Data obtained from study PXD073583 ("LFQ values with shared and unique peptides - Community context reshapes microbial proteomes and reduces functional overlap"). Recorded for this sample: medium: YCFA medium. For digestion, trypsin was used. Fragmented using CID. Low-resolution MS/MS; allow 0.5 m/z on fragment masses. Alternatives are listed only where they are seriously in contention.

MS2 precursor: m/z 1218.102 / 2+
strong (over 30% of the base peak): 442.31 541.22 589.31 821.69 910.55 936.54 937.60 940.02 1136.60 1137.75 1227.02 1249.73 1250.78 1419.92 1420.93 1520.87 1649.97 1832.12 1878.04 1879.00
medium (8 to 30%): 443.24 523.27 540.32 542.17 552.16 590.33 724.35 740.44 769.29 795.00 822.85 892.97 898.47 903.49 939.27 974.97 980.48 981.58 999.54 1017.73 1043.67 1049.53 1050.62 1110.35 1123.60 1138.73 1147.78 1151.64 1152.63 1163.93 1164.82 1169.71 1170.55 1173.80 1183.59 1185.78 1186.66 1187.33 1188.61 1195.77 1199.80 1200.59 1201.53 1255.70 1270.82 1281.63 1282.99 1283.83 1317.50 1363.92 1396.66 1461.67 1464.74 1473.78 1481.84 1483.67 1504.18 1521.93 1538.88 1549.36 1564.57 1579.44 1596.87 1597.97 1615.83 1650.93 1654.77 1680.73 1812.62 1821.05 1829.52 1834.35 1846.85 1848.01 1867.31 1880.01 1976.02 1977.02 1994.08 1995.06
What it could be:
#1 QSVNEPMETGILSIDTMFPIGR (near certain)
Modifications: none; Calculated mass: 2434.1872 Da; Intensity explained: 53%; Cleavages seen: 11 of 21; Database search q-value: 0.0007; Organism: Butyrivibrio fibrisolvens
Ion assignments: 1878.04 [y17+], 1136.60 [y10+], 936.54 [y8+], 1249.73 [y11+], 589.31 [y5+], 1137.75 [y10+ iso1], 1520.87 [y14+], 1879.00 [y17+ iso1], 1250.78 [y11+ iso1], 821.69 [y7+], 541.22 [b5-NH3+], 442.31 [y4+], 1649.97 [y15+], 1419.92 [y13+], 937.60 [y8+ iso1], 1420.93 [y13+ iso1], 1049.53 [y9+], 1596.87 [b15-H2O+], 1521.93 [y14+ iso1], 769.29 [b7-NH3+], 898.47 [b8-NH3+], 822.85 [y7+ iso1], 1994.08 [b18+], 1977.02 [b18-NH3+], 1848.01 [b17+ iso1], 1597.97 [b15-H2O+ iso1], 590.33 [y5+ iso1], 1995.06 [b18+ iso1], 999.54 [b9-NH3+], 1846.85 [b17+], 1050.62 [y9+ iso1], 1650.93 [y15+ iso1], 1976.02 [b18-H2O+], 1481.84 [b14-H2O+], 540.32 [b5-H2O+], 1281.63 [b12-H2O+]